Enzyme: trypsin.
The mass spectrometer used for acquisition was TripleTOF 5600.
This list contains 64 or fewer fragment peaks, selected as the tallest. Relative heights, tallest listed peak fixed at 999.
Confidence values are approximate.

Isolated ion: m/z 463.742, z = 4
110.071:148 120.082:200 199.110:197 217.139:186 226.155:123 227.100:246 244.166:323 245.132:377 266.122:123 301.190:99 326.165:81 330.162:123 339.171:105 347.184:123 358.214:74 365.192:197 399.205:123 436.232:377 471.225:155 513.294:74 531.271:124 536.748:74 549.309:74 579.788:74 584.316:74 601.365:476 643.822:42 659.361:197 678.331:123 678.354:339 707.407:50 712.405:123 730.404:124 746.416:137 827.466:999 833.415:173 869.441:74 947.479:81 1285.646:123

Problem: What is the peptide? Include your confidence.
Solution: HQVALEINNSSFLHSR (99%)

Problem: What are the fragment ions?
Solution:
m/z 110.07: immonium H
m/z 120.08: immonium F
m/z 266.12: b2+
m/z 347.18: b3-H2O+
m/z 365.19: b3+
m/z 399.21: y3+
m/z 436.23: b4+
m/z 549.31: b5+
m/z 643.82: y11-NH3++
m/z 659.36: y5+
m/z 678.35: b6+
m/z 833.42: y7+
m/z 947.48: y8+
m/z 1285.65: y11-H2O+